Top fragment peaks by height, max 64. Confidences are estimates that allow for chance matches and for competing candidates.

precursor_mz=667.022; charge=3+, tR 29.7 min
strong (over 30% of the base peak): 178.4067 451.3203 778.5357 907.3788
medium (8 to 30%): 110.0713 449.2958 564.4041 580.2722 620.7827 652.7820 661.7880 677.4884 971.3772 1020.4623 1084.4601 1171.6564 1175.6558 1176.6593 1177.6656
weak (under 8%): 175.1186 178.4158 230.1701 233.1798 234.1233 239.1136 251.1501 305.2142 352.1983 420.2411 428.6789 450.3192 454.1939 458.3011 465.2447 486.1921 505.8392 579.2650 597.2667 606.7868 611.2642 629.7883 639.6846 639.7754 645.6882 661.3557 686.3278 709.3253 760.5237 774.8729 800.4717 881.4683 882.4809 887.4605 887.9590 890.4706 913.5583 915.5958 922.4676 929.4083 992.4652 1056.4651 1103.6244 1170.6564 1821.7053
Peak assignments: 110.0713 -> imm(H); 239.1136 -> internal HT; 251.1501 -> internal IH; 305.2142 -> tag ion; 352.1983 -> internal IHT; 449.2958 -> y5-H2O^2+; 451.3203 -> y1; 458.3011 -> y5^2+; 465.2447 -> b1; 505.8392 -> y6-H2O^2+; 564.4041 -> y2; 580.2722 -> b2; 611.2642 -> b7^2+; 645.6882 -> prec-CH4SO^3+; 652.7820 -> b8-H2O^2+; 661.7880 -> b8^2+; 677.4884 -> y3; 709.3253 -> b9-H2O^2+; 760.5237 -> y4-H2O; 774.8729 -> b10^2+; 778.5357 -> y4; 907.3788 -> b5-CH4SO; 915.5958 -> y5; 971.3772 -> b5; 1020.4623 -> b6-CH4SO; 1056.4651 -> a6; 1084.4601 -> b6
Plausible peptides:
1. [TMTpro]-C[Carbamidomethyl]DM[Oxidation]EDIHTLLK[TMTpro] [99%]
Calculated monoisotopic mass: 1998.0411 Da
Explained intensity: 55%
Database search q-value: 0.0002
From protein: TBC1 domain family member 4 (TBC1D4, O60343)
Location: 906-916
Species: Homo sapiens
Observed mass: 1998.044 Da
Order not fixed by the main ion series: M3-D5

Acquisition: The biological material was derived from Homo sapiens. The sample was digested using trypsin. Run on Orbitrap Fusion Lumos, fragmented with HCD.